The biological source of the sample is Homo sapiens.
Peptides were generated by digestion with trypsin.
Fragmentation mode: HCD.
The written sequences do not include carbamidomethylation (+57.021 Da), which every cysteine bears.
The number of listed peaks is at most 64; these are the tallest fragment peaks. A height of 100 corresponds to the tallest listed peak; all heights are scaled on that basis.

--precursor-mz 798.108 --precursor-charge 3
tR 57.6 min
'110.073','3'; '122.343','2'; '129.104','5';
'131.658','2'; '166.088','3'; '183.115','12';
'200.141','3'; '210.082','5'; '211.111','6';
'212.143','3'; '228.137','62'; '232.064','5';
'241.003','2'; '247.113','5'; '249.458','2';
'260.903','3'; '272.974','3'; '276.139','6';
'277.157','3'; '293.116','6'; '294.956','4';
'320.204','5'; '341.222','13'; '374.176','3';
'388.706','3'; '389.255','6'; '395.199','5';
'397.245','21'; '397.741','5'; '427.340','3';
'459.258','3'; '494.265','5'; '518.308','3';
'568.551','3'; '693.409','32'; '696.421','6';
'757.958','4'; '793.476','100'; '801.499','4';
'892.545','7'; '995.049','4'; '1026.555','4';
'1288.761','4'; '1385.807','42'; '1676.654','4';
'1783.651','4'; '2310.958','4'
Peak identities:
793.48 → y7
228.14 → b2
1385.81 → y13
693.41 → y13 2+
397.25 → y7 2+
341.22 → b3
892.55 → y8
696.42 → y6
276.14 → int(M(ox)K)
293.12 → int(YE)
211.11 → b2-NH3
389.26 → y3
320.20 → y5 2+
247.11 → int(VM(ox))
395.20 → int(PPAE)
494.27 → int(PPAEV)
1288.76 → y12
1026.56 → y18 2+
277.16 → int(IY)
200.14 → a2
110.07 → immonium H
Putative peptide: INIYEVM(ox)KPPAEVVPGHLITR
Conf.: 90%
Mods: oxidation on M7 | Elemental formula: C109H178N28O30S | Monoisotopic mass: 2391.2984 Da | Bond coverage: 9 of 20 | Protein: Bone morphogenetic protein 4 (BMP4, P12644) | Position in protein: 178-198 | Neutral mass: 2391.302 Da